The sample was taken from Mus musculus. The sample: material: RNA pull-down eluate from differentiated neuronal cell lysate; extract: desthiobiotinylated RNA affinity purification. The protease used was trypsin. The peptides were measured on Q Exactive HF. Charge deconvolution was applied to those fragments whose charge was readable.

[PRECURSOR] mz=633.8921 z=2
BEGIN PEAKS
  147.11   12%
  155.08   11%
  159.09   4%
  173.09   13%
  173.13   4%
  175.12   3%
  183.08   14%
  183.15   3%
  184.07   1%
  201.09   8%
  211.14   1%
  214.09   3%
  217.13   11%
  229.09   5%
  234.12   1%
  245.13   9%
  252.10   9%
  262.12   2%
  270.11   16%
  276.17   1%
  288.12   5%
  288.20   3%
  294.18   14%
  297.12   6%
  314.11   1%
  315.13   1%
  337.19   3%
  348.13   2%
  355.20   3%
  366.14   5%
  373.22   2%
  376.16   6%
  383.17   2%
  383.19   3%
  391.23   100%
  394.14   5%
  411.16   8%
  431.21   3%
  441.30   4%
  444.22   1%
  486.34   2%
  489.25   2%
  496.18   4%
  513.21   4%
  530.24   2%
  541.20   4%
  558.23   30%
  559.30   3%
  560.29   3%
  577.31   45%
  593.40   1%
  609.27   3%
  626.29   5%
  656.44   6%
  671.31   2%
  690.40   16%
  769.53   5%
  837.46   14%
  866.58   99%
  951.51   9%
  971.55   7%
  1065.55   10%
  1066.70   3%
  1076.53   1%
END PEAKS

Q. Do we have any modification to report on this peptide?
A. None.

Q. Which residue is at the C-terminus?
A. Arginine (R).

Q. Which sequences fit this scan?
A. EASIPLGILVVR
Match probability: 99%

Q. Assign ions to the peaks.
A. 866.58 -> y8 | 270.11 -> b3-H2O | 183.08 -> b2-H2O | 173.09 -> a2 | 201.09 -> b2 | 656.44 -> y6 | 288.12 -> b3 | 769.53 -> y7 | 1066.70 -> y10 | 175.12 -> y1 | 383.19 -> b4-H2O | 486.34 -> y4 | 593.40 -> PLGILV internal

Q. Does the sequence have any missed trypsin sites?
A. There are none.